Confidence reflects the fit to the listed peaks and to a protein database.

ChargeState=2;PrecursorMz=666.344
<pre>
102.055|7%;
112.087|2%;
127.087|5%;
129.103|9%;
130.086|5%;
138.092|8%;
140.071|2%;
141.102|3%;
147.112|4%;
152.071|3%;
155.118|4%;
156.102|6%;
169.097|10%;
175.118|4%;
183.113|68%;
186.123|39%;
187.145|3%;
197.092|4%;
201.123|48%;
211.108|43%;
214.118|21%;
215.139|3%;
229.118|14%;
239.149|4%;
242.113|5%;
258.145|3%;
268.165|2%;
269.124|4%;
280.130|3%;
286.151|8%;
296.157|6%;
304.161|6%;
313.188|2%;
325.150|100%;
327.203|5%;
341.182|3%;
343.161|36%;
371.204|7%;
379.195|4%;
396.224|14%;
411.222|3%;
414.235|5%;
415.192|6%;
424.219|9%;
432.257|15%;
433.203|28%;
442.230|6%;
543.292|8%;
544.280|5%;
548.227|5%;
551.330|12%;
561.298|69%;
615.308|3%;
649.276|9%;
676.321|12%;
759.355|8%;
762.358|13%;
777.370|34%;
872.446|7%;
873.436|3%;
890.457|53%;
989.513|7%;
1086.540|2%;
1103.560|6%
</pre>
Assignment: EVNVLTDEREK
Posterior probability: 99%
Other contenders: none
Molecular formula: C55H94N16O22 | Calculated monoisotopic mass: 1330.6729 Da | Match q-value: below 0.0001 | From protein: 2-oxoisovalerate dehydrogenase subunit alpha (bfmBAA, A0A0B6AK65) | Protein positions: 285-295 | Organism: Priestia megaterium | Neutral mass: 1330.673 Da
Peak annotations: 102.055 is a1 | 112.087 is Imm-R-NH3 | 129.103 is y1-H2O | 130.086 is y1-NH3 | 147.112 is y1 | 186.123 is internal VN-CO | 187.145 is internal LT-CO | 201.123 is a2 | 211.108 is b2-H2O | 214.118 is internal VN | 215.139 is internal LT | 229.118 is b2 | 258.145 is y2-H2O | 286.151 is internal ER | 313.188 is internal VNV | 325.150 is b3-H2O | 327.203 is internal NVL | 343.161 is b3 | 414.235 is a4 | 415.192 is internal ERE | 424.219 is b4-H2O | 432.257 is y3 | 442.230 is b4 | 543.292 is y4-H2O | 544.280 is y4-NH3 | 561.298 is y4 | 676.321 is y5 | 759.355 is y6-H2O | 777.370 is y6 | 872.446 is y7-H2O | 873.436 is y7-NH3 | 890.457 is y7 | 989.513 is y8 | 1086.540 is y9-NH3 | 1103.560 is y9

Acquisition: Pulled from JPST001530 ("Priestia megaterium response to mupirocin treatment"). Sample source (organism): Priestia megaterium NBRC 15308 = ATCC 14581. Sample conditions: strain: NBRC 15308 (ATCC 14581). The protease here was trypsin. Spectra were acquired on Q Exactive.